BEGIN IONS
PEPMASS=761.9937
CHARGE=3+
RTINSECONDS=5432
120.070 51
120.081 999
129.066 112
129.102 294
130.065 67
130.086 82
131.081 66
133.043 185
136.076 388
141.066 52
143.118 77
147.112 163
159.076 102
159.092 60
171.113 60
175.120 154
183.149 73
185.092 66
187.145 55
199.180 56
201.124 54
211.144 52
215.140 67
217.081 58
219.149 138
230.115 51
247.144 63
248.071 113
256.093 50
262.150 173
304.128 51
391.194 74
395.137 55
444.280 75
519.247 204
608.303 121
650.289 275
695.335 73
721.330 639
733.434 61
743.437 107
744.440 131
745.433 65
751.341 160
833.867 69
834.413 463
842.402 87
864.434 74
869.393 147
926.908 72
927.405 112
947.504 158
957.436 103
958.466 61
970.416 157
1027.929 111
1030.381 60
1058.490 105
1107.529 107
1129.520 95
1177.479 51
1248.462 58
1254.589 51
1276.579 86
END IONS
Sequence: no confident match
Precursor neutral mass: 2282.959 Da

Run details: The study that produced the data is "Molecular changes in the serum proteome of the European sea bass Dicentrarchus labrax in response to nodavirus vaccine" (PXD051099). Source organism: Dicentrarchus labrax. Recorded for this sample: material: blood serum. Digestion of the proteins employed trypsin. Instrument of acquisition: Orbitrap Exploris 480.